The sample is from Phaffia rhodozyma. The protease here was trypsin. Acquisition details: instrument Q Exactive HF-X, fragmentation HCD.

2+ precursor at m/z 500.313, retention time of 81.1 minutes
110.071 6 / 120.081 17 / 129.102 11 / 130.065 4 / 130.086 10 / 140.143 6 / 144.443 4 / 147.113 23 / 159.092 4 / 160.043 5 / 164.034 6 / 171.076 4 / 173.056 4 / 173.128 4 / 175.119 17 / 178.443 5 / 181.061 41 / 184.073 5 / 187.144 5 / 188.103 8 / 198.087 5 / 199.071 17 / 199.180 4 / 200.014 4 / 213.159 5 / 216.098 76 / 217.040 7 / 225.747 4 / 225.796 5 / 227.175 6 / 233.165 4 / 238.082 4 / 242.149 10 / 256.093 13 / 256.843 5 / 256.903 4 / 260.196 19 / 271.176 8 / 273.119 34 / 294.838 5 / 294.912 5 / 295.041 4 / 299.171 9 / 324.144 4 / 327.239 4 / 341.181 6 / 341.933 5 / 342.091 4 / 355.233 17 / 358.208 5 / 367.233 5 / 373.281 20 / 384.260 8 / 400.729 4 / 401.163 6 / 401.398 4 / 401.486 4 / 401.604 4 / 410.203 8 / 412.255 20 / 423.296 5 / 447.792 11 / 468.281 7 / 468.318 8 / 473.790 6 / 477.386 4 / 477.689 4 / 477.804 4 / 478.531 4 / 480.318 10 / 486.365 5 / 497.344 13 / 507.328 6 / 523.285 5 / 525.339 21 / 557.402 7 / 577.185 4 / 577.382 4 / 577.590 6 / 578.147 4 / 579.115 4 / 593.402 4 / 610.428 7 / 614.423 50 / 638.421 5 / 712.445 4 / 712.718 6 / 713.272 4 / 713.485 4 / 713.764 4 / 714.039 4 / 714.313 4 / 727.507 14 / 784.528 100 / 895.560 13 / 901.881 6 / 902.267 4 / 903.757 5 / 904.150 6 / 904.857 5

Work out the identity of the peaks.
ion	m/z
y(1)-H2O	129.102
y(1)-NH3	130.086
y(1)	147.113
a(2)	188.103
b(2)-H2O	198.087
b(2)-NH3	199.071
int(LL-CO)	199.180
b(2)	216.098
int(LL)	227.175
int(LGA)	242.149
b(3)-NH3	256.093
y(2)	260.196
b(3)	273.119
int(QGL)	299.171
int(LGAL)	355.233
y(3)	373.281
y(4)	486.365
y(5)	557.402
y(6)	614.423
y(7)	727.507
y(8)	784.528
y(9)-NH3	895.560

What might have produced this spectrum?
SQGLGALLLK
Confidence: very high

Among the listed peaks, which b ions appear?
b2 and b3.